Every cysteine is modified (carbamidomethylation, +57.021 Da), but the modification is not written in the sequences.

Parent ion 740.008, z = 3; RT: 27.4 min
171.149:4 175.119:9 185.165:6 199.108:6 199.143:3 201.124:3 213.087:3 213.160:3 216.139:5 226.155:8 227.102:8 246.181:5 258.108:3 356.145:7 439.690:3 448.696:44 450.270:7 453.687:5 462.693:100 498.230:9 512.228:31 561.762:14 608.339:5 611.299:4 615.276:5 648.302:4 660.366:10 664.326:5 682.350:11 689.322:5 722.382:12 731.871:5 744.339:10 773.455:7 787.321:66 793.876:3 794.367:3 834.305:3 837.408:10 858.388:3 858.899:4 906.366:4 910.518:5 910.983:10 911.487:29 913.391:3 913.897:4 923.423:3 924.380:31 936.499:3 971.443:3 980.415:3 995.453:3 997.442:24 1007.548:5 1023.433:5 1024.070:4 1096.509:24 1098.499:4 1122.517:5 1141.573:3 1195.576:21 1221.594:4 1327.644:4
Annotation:
ion	m/z
b8 2+	462.693
b7	787.321
b8	924.380
b9 2+	512.228
y10	1096.509
y9	997.442
y11	1195.576
b10 2+	561.762
y7	722.382
y8	837.408
y4	450.270
b5	615.276
y2	246.181
y6	608.339
b8-H2O 2+	453.687
b10	1122.517
b11	1221.594
b8-H2O	906.366
b17 2+ isotope	913.897
b11 2+	611.299
VV-CO internal	171.149
a2	201.124
y18 2+	995.453
y9-NH3	980.415
VV internal	199.143
b17 2+	913.391
Peptide: [Acetyl]-SVDRDGDHVVVCDNGTGFVK (prob. 0.99)
Modified residues: acetylation on the N-terminus; Bonds covered: 13 of 19; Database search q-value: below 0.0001; Taxon: Echinococcus multilocularis; Stretches of unproven order: S1-V2, D3-D5, G6-D7, G15-T16, V19-K20

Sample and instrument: The sample under study is from Echinococcus multilocularis. Enzymatic digestion was performed using trypsin. The technique used to fragment the peptides was HCD.